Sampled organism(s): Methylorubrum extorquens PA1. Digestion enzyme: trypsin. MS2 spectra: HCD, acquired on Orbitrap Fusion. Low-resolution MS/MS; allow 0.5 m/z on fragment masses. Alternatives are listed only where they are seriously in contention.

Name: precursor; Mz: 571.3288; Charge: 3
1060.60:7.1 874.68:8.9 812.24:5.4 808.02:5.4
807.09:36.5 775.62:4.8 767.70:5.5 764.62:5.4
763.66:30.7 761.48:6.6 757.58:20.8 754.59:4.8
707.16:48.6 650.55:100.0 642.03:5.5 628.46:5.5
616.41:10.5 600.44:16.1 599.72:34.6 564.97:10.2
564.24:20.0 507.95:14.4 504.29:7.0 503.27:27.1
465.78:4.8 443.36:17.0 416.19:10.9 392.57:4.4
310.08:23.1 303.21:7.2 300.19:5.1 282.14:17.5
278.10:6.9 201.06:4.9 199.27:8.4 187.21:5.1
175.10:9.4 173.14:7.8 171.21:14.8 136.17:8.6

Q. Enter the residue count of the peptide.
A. A total of 16 residues.

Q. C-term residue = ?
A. That is arginine (R).

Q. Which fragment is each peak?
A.
y(1): 175.10
y(8)(2+): 443.36
y(9)(2+): 507.95
y(10)(2+): 564.24
y(11)(2+): 599.72
y(12)(2+): 650.55
y(13)(2+): 707.16
y(14)(2+): 763.66
y(15)(2+): 807.09
b(2): 187.21
b(3): 300.19
y(14)-18(2+): 754.59
b(3)-18: 282.14

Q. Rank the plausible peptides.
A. VSLLTALETPGGRIER
How sure: 99%